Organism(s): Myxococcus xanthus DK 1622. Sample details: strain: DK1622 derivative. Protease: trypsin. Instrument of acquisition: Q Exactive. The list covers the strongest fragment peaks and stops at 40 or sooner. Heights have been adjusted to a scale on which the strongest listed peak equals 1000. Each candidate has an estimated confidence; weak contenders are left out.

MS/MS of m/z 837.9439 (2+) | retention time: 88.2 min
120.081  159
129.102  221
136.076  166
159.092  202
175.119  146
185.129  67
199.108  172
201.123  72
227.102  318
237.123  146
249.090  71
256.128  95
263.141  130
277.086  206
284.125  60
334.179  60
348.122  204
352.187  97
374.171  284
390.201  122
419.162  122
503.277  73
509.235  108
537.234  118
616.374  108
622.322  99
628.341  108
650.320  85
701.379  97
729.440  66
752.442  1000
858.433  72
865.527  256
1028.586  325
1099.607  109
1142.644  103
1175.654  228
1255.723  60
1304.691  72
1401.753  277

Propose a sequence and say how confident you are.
{"SSVPEFYLPLAQAPR": "99%"}

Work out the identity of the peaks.
y1 at 175.119 | y7 at 752.442 | y8 at 865.527 | y9 at 1028.586 | y10 at 1175.654 | y11 at 1304.691 | y12 at 1401.753 | y12^2 at 701.379 | b3-H2O at 256.128 | int. LA at 185.129 | int. PE-CO at 199.108 | int. PE at 227.102 | int. PEF at 374.171 | int. PEFY at 537.234 | int. PEFYL at 650.320 | imm. F at 120.081 | imm. Y at 136.076